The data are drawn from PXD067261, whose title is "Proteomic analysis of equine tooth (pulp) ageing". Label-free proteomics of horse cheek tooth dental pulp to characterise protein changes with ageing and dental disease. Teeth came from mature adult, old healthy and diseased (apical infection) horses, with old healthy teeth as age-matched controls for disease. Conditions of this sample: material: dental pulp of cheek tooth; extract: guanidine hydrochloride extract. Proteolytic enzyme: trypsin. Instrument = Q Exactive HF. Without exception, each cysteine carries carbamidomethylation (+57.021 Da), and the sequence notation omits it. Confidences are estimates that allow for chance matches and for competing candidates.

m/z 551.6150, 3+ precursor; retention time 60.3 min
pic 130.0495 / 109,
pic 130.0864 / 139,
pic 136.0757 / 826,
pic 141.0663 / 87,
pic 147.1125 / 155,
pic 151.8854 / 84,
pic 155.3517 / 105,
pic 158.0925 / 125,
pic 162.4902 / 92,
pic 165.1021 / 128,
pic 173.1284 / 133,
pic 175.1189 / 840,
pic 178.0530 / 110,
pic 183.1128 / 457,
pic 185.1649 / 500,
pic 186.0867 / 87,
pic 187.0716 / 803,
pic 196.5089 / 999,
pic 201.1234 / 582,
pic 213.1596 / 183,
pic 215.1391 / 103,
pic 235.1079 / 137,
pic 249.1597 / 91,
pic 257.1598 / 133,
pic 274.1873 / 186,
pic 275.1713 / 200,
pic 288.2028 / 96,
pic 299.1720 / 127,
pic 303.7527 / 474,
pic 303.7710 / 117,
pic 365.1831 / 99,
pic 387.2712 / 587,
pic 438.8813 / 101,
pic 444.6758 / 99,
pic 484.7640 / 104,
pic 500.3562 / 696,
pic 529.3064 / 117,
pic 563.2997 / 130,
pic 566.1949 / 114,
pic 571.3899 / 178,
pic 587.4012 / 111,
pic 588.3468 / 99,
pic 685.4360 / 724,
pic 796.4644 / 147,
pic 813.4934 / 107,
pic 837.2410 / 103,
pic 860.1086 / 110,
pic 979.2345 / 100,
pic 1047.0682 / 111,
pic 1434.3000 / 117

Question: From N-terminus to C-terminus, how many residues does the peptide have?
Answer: 14 amino acid residues.

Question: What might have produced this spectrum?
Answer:
#1 EVGEYDFQNALIVR (99%)

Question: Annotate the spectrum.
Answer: {"175.1189": "y1", "136.0757": "imm. Y", "187.0716": "internal GE", "685.4360": "y6", "500.3562": "y4", "387.2712": "y3", "201.1234": "a2", "185.1649": "internal IV-CO", "274.1873": "y2", "213.1596": "internal IV", "571.3899": "y5", "796.4644": "y7-NH3", "257.1598": "y2-NH3", "299.1720": "internal NAL", "158.0925": "y1-NH3", "813.4934": "y7", "186.0867": "internal NA"}